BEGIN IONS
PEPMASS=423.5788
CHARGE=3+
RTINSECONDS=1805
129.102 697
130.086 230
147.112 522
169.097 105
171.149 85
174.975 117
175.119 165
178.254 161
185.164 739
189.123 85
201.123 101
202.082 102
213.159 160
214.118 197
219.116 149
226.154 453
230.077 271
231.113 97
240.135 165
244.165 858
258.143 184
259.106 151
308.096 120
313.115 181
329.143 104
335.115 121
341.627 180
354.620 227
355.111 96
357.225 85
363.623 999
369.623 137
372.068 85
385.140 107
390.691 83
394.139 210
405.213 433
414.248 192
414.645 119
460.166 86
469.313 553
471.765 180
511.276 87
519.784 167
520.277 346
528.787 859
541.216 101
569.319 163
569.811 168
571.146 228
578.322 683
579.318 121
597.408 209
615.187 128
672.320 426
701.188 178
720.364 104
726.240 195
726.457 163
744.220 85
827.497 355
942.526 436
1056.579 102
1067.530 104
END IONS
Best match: IVNDTEKPKPK
Certainty: 0.99
Modifications: none
Calculated mass: 1267.7136 Da
Share of listed intensity explained: 61%
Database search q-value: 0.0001
Observed mass: 1267.715 Da
Matched peaks:
528.79: y9^2+
244.17: y2
185.16: a2
129.10: y1-H2O
578.32: y10^2+
469.31: y4
147.11: y1
226.15: y2-H2O
942.53: y8
672.32: b6
827.50: y7
520.28: y9-NH3^2+
230.08: int. ND
130.09: y1-NH3
597.41: y5
214.12: int. VN
258.14: int. EK
471.77: y8^2+
569.81: y10-NH3^2+
519.78: y9-H2O^2+
240.14: int. EK-H2O
569.32: y10-H2O^2+
726.46: y6
213.16: b2
329.14: int. VND
202.08: int. ND-CO
460.17: int. NDTE

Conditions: Protein cleavage by trypsin. Precursor fragmentation: HCD.